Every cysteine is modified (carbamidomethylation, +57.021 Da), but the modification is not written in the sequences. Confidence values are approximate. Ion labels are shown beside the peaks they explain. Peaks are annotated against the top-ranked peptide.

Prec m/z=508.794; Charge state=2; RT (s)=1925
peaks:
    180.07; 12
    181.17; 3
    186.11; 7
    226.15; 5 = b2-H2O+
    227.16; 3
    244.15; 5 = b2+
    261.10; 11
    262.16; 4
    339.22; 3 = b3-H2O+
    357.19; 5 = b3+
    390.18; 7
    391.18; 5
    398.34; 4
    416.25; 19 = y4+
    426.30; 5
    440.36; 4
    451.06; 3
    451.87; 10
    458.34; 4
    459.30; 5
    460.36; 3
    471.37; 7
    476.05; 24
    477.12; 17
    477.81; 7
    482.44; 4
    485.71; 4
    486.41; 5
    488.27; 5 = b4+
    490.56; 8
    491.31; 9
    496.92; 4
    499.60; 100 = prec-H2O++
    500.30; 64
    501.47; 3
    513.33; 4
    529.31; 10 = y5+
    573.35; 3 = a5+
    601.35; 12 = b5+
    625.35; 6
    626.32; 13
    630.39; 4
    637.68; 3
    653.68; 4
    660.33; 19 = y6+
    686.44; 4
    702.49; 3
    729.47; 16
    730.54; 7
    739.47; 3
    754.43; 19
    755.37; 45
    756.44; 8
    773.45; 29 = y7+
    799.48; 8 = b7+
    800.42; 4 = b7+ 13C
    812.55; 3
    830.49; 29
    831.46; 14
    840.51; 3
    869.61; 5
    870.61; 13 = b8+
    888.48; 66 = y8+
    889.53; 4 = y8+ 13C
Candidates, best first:
1. KDIMLPTAK | 99%
Molecular formula: C45H81N11O13S
Monoisotopic mass: 1015.5736 Da
Bond coverage: 7 of 8
Observed mass: 1015.573 Da

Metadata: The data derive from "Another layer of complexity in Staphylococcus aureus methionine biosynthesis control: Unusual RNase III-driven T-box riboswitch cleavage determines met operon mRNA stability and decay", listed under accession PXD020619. Species of origin: Staphylococcus aureus subsp. aureus str. Newman. Sample conditions: strain: Newman; material: cells; medium: chemically defined medium without methionine; treatment: methionine addition after methionine deprivation; dose: 10 mM methionine; time: 240 min after methionine addition; method: Orbitrap Elite, label-free. Protease: trypsin. How were the ions fragmented? By CID. MS2 resolution: low (0.5 m/z tolerance).